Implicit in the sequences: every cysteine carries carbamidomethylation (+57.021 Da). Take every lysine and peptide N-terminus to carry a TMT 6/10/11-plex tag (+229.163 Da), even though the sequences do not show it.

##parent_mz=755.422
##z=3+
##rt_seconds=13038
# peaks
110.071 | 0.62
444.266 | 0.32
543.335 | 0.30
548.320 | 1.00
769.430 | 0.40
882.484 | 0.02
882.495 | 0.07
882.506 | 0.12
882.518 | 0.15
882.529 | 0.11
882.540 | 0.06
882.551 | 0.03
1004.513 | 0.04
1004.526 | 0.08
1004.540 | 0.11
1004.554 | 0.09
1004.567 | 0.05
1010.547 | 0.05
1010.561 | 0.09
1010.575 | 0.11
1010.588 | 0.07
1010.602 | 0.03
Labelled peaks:
- y4, 548.320
- y8, 1004.540
- b2 +VD, 444.266
- b3 +V, 543.335
- b5 +PE, 769.430
- b6 +I, 882.518
- b7 +Q, 1010.575
- imm(H), 110.071
Ranking: {"VDVPEIQHLLDLDPYLR": 0.90}
PTMs: only the fixed ones
Formula: C101[13C]4H167N24[15N]O30
Calculated monoisotopic mass: 2263.2415 Da
Explained intensity: 77%
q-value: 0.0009
Protein: Glycoside hydrolase family 13 N-terminal domain-containing protein (MGAL_10B043786, A0A8B6GUK5)
Organism: Mytilus galloprovincialis
Order not fixed by the main ion series: V1-D2, P4-E5, H8-L9, L10-D13, P14-R17

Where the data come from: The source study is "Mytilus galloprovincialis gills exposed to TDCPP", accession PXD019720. Species of origin: Mytilus galloprovincialis. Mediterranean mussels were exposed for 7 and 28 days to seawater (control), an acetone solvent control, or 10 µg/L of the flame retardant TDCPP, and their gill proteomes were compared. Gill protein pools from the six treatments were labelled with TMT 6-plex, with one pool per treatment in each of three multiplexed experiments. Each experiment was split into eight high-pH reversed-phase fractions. Sample conditions: run type: fraction series; material: gills; mixed conditions: control, solvent control (acetone) and TDCPP 10 µg/L at 7 and 28 days; extract: high pH reversed-phase peptide fraction; fraction: fraction 5. Digestion: trypsin. Mass spectrometer: LTQ Orbitrap Elite.